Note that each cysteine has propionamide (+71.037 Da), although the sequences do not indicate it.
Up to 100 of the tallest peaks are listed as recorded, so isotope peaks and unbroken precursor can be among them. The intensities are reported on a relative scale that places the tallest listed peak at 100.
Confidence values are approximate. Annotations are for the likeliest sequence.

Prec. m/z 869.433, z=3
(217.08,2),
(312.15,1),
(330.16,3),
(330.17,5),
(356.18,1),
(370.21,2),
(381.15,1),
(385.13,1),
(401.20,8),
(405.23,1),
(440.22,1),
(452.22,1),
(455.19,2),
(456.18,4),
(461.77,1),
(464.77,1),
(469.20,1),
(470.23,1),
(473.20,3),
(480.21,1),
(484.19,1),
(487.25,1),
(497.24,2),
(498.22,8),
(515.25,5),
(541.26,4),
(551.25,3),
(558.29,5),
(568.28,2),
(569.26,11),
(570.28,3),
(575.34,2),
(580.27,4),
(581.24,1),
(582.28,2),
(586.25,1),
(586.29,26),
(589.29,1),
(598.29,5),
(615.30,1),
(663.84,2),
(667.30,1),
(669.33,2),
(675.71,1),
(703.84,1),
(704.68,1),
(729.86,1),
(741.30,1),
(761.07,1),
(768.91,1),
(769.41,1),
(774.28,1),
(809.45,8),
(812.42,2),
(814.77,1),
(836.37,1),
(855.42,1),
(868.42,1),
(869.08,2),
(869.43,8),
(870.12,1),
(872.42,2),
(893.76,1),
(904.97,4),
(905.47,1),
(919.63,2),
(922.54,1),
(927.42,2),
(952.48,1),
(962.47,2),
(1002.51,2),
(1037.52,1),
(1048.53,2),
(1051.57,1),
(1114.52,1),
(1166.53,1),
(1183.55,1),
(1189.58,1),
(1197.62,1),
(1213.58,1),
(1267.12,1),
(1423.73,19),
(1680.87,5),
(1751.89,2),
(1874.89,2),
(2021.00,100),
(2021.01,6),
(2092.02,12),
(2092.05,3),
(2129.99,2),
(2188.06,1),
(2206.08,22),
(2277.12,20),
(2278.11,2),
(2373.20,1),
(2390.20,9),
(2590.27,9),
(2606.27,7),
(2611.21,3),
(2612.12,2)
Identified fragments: y19 at 2021.00, b6 at 586.29, y21 at 2206.08, y22 at 2277.12, y12 at 1423.73, y20 at 2092.02, b6-17 at 569.26, y23 at 2390.20, b5-17 at 498.22, b4 at 401.20, prec^3+ at 869.43, y7 at 809.45, prec at 2606.27, b5 at 515.25, a6 at 558.29, y15 at 1680.87, b3 at 330.17, y17^2+ at 904.97, y18^2+ at 962.47, b6-18 at 568.28, y16 at 1751.89, b2 at 217.08, y19-17^2+ at 1002.51, b5-18 at 497.24, y22 13C at 2278.11, y11^2+ at 663.84, y5 at 575.34, y14^2+ at 812.42, y8 at 922.54, y9 at 1051.57, y7^2+ at 405.23, a5 at 487.25, y21-18 at 2188.06, b13 at 1183.55, y23-17 at 2373.20, y13^2+ 13C at 769.41, y13^2+ at 768.91, y20-18^2+ at 1037.52, y17^2+ 13C at 905.47, b13-17 at 1166.53, b3-18 at 312.15, y12-17^2+ at 703.84, y8^2+ at 461.77
Call: SEIANAPDGAGSLPCTELPHDLSLK 99%
PTMs: only the fixed ones
Formula: C111H180N30O40S
Explained intensity: 75%
Backbone bonds with an ion: 17 of 24
Taxon: Homo sapiens
Neutral mass: 2605.277 Da

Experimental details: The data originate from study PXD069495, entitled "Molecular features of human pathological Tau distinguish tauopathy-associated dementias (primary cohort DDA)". organism=Homo sapiens. Experimental condition: material: cerebral cortex; clinical group: Alzheimer disease; extract: sarkosyl-insoluble fraction. Protein digestion was performed with trypsin. Spectra were acquired on timsTOF Pro.